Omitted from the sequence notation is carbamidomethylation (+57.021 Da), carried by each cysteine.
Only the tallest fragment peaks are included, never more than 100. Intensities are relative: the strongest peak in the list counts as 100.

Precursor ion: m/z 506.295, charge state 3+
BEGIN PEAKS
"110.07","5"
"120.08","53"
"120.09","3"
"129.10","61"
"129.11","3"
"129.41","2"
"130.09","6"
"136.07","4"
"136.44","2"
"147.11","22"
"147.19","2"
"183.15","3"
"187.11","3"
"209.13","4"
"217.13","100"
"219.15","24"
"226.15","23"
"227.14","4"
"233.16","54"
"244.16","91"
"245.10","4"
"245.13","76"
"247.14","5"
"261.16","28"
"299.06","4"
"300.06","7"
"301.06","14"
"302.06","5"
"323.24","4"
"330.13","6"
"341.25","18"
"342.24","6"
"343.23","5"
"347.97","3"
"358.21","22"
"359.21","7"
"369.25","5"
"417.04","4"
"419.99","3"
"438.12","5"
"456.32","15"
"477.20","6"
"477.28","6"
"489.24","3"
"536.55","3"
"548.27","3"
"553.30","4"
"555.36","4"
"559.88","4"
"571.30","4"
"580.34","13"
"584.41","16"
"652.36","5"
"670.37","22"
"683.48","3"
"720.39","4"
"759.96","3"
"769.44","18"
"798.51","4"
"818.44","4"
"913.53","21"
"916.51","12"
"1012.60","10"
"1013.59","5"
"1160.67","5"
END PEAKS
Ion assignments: 120.08 is F immonium, 129.10 is y(1)-H2O, 130.09 is y(1)-NH3, 147.11 is y(1), 217.13 is a(2), 219.15 is int. FV-CO, 226.15 is y(2)-H2O, 227.14 is y(2)-NH3, 233.16 is int. FI-CO, 244.16 is y(2), 245.13 is b(2), 247.14 is int. FV, 261.16 is int. FI, 330.13 is int. VDD, 341.25 is int. VKL, 342.24 is y(6) 2+, 343.23 is y(3), 358.21 is b(3), 456.32 is y(4), 477.20 is int. FVDD, 580.34 is y(10) 2+, 584.41 is y(5), 683.48 is y(6), 798.51 is y(7), 913.53 is y(8), 1012.60 is y(9)
Proposed sequence: PFIFVDDVKLVPK [99%]
Mods: none
Share of listed intensity explained: 77%
Protein match: Secernin-1 (SCRN1, Q12765)
Position in protein: 307-319
Species: Homo sapiens
Observed mass: 1515.863 Da
Order not shown by the fragments: P1-F2

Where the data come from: Sample from Homo sapiens. Digestion protease: trypsin. The technique used to fragment the peptides was HCD.